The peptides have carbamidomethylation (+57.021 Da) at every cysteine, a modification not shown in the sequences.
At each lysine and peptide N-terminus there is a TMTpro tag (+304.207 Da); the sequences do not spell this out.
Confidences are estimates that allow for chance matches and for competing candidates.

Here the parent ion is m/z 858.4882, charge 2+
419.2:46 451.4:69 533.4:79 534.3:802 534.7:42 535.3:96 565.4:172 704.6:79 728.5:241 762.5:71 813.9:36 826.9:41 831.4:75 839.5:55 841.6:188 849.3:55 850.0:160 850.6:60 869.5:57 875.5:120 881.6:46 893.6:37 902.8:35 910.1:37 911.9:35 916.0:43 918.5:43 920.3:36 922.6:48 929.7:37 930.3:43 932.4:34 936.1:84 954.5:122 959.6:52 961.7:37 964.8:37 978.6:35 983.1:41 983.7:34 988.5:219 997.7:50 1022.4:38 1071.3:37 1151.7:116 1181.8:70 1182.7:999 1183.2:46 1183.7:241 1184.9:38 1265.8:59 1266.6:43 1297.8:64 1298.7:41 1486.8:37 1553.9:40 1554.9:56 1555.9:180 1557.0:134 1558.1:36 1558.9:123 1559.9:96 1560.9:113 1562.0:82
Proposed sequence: NDPMLLYNK
Reliability: 99%
Calculated monoisotopic mass: 1714.9573 Da
From protein: Neprilysin (MME, F7H3Y6)
Protein positions: 294-302
Measured neutral mass: 1714.962 Da
Stretches of unproven order: P3-M4
Ions assigned:
y1 451.4
y2 565.4
y3 728.5
y4 841.6
y5 954.5
y7 1182.7
y8 1297.8
b1 419.2
b2 534.3
b4 762.5
b5 875.5
b6 988.5
b7 1151.7
b8 1265.8
b8 M+1 1266.6
y8 M+1 1298.7

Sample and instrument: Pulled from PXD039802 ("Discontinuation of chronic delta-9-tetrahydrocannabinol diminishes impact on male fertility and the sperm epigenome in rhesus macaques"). The sample was prepared from Macaca mulatta. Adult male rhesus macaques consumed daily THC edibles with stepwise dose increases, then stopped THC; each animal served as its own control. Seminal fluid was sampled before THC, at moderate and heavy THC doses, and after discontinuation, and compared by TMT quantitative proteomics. Sample details: run type: fraction series; material: seminal fluid; mixed conditions: pre-THC, moderate THC, heavy THC and post-discontinuation samples plus pooled reference. Proteins were proteolysed with trypsin. Data were collected on Orbitrap Fusion. Fragments were measured at unit resolution, so match them within 0.5 m/z.